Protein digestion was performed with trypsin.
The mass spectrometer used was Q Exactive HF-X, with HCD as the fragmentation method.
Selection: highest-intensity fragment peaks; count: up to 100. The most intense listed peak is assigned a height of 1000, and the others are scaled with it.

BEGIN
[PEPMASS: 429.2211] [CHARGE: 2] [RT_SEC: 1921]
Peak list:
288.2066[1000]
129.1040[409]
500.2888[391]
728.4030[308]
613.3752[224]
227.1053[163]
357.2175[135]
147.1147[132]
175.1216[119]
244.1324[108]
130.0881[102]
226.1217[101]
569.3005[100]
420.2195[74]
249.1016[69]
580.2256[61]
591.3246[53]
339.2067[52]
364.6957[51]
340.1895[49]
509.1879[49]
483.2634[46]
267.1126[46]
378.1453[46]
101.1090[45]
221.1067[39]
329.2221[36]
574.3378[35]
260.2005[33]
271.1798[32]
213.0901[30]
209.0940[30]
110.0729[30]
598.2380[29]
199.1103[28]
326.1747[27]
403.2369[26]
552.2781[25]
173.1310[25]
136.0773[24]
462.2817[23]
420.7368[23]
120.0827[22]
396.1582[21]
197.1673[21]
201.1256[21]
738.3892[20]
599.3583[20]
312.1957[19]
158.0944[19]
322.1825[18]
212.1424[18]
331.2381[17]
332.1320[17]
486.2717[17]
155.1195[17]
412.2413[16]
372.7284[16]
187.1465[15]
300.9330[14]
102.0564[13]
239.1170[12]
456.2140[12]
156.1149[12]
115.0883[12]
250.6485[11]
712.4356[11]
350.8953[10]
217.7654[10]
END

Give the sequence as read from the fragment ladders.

At charge 2+, a precursor m/z of 429.2211 gives a neutral mass of 856.428 Da.

y ions in order from the C-terminus, measured from water plus a proton (19.018):
y1 147.1147: +128.0969 = K
y2 260.2005: +113.0858 = L/I
y3 331.2381: +71.0376 = A
y4 462.2817: +131.0436 = M
y5 591.3246: +129.0429 = E
Remainder from the last y ion to MH+: 266.11 = a mass that would fit E + H

The b ions, taken from the N-terminus, build up from a proton (1.007):
b2 267.1126: +266.1053 = a mass that would fit E + H
b3 396.1582: +129.0456 = E
b5 598.2380: +202.0798 = a mass that would fit A + M, or C + V, or T + T
MH+ - H2O - last b ion: 241.19 = a mass that would fit K + L/I

Partial sequence: [266.1053]EMALK. L stands for leucine or isoleucine, which have the same mass.

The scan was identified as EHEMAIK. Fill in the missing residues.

EH weighs 266.102, for the gap of 266.1053.
Its calculated mass is 856.411 Da, and the precursor gives 856.428.

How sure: 0.99
Identified fragments:
| m/z | ion |
|---|---|
| 101.11 | imm. K |
| 102.06 | a1 |
| 110.07 | imm. H |
| 129.10 | y1-H2O |
| 130.09 | y1-NH3 |
| 147.11 | y1 |
| 239.12 | a2 |
| 249.10 | b2-H2O |
| 260.20 | y2 |
| 267.11 | b2 |
| 331.24 | y3 |
| 364.70 | y6++ |
| 378.15 | b3-H2O |
| 396.16 | b3 |
| 462.28 | y4 |
| 509.19 | b4-H2O |
| 580.23 | b5-H2O |
| 591.32 | y5 |
| 598.24 | b5 |